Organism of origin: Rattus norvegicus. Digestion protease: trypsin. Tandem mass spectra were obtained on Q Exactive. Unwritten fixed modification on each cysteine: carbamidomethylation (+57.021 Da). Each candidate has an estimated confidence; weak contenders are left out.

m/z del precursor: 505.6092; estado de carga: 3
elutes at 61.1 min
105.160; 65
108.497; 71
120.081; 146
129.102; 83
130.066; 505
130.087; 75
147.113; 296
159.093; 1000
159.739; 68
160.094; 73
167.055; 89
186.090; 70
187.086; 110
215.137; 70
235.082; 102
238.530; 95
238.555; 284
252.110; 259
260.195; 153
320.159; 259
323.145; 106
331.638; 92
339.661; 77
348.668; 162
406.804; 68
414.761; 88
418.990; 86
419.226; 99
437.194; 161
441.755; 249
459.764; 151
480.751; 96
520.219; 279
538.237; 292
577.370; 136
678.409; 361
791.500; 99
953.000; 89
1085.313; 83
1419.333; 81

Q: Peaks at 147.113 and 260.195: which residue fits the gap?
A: The interval measures 113.082 and matches leucine or isoleucine (L/I), residue mass 113.084.

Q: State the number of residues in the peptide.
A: It contains 13 residues.

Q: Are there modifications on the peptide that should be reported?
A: No, nothing to report.

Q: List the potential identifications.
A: NHANTWLTAFVLK [99%]

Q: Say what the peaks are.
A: 120.081 F immonium, 129.102 y1-H2O, 130.087 y1-NH3, 147.113 y1, 159.093 W immonium, 160.094 W immonium isotope, 215.137 int(LT), 235.082 b2-NH3, 252.110 b2, 260.195 y2, 320.159 int(TAF), 323.145 b3, 419.226 int(TAFV), 437.194 b4, 520.219 b5-H2O, 538.237 b5, 577.370 y5, 678.409 y6, 791.500 y7

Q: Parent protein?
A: Alpha-2-macroglobulin (A2m, P06238), residues 1033 to 1045 (shared; other genes: 1).

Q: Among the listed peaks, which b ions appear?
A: b2, b3, b4 and b5.

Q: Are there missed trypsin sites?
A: No site was missed.

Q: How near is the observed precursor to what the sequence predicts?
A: Computed m/z 505.6087, giving +1.1 ppm error.